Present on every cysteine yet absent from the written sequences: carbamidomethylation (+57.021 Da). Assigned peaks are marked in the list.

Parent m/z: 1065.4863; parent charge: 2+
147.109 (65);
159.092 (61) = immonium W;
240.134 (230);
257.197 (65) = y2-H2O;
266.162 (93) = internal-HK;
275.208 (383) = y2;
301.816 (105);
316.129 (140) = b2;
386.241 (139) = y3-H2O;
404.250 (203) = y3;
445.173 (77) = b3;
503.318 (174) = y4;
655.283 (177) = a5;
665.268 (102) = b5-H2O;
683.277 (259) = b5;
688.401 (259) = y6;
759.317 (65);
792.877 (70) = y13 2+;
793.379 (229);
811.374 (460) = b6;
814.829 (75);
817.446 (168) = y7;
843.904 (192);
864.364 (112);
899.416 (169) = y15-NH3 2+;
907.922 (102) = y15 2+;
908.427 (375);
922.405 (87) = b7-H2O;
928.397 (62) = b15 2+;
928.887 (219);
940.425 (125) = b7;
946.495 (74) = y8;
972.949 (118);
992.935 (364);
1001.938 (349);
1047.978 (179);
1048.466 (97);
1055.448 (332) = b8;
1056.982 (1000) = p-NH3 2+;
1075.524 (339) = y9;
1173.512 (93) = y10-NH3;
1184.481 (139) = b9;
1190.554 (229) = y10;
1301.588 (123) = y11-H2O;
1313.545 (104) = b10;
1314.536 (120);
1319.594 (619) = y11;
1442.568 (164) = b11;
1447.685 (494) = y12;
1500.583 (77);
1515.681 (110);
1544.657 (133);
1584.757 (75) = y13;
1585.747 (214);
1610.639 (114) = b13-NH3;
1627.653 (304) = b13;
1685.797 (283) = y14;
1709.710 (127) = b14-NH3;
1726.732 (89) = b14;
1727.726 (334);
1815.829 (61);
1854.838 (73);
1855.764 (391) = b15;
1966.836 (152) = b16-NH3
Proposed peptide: WEETHKEDEEEGQVEKK [confident, 99%]
Modified residues: none
Calculated monoisotopic mass: 2128.9549 Da
Bond coverage: 13 of 16
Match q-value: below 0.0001
Species: Sordaria macrospora

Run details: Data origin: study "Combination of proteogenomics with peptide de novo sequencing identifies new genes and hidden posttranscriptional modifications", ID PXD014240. The sample was prepared from Sordaria macrospora. Conditions of this sample: strain: R19027 (wild type); genotype: wild type; genome: PRJNA391581; material: mycelium; time: 7 days; medium: BMM liquid medium; method: trypsin digestion, pH 8. Enzymatic digestion was performed using trypsin.